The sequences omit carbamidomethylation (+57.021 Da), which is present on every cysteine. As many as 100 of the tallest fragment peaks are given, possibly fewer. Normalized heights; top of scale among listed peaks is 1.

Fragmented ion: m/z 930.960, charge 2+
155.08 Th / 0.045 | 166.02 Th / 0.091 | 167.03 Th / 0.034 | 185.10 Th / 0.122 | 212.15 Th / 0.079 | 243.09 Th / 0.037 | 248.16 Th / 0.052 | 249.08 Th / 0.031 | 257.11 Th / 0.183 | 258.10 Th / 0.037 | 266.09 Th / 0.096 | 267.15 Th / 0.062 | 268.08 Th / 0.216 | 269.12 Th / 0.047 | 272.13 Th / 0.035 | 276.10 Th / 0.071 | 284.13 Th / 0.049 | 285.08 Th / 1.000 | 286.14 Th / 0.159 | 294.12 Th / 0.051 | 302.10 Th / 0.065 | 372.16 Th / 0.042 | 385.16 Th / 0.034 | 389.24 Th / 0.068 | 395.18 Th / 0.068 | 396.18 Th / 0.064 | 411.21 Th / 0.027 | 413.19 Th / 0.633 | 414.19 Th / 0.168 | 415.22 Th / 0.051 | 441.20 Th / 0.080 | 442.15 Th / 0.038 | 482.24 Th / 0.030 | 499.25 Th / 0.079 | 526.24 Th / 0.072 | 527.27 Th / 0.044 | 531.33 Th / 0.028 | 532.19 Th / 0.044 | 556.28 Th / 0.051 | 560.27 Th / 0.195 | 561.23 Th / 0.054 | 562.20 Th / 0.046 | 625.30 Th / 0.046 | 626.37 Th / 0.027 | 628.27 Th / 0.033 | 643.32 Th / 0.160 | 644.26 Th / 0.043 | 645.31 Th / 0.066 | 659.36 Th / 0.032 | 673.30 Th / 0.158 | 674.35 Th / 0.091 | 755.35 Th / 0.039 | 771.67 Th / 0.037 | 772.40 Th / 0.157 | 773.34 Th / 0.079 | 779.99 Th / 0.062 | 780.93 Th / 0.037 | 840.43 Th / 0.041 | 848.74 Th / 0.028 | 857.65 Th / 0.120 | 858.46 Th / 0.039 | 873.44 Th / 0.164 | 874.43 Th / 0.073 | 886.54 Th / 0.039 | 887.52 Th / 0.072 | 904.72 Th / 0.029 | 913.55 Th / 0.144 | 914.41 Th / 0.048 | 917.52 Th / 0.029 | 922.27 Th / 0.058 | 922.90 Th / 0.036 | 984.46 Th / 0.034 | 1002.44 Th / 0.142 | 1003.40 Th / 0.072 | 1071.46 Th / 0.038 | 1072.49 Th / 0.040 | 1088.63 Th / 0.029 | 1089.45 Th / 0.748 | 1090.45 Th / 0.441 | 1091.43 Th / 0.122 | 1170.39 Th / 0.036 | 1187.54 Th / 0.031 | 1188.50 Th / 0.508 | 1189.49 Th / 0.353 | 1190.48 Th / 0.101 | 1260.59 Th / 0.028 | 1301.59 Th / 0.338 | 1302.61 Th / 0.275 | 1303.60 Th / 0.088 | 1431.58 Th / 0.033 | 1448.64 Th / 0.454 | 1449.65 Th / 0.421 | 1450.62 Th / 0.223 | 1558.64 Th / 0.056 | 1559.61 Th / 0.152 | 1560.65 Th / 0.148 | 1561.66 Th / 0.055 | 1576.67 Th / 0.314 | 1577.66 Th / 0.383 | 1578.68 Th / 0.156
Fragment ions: {"185.10": "y1", "272.13": "y2", "499.25": "y4", "556.28": "y5", "643.32": "y6", "873.44": "y8", "1002.44": "y9", "1089.45": "y10", "1188.50": "y11", "1301.59": "y12", "1448.64": "y13", "1576.67": "y14", "857.65": "y15^2", "285.08": "b2", "413.19": "b3", "560.27": "b4", "673.30": "b5", "482.24": "y4-NH3", "625.30": "y6-H2O", "984.46": "y9-H2O", "1431.58": "y13-NH3", "1558.64": "y14-H2O", "1559.61": "y14-NH3", "268.08": "b2-NH3", "395.18": "b3-H2O", "257.11": "a2", "532.19": "a4", "645.31": "a5", "772.40": "b6 or y7", "414.19": "b3+i", "561.23": "b4+i", "644.26": "y6+i", "674.35": "b5+i", "874.43": "y8+i", "1003.40": "y9+i", "1090.45": "y10+i", "1189.49": "y11+i", "1302.61": "y12+i", "1449.65": "y13+i", "1560.65": "y14-NH3+i", "1577.66": "y14+i"}
Possible peptides:
* FHQFLVSETESGNISR(+10) [firm]
Mods: a heavy SILAC label on R16; Theoretical neutral mass: 1859.9041 Da; Cleavages seen: 13 of 15; Protein: RNA cytosine C(5)-methyltransferase NSUN2 (NSUN2, Q08J23); Residues: 145-160; Species: Homo sapiens

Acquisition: The sample derives from Homo sapiens. Acquired on Orbitrap Fusion. Fragments were measured at unit resolution, so match them within 0.5 m/z.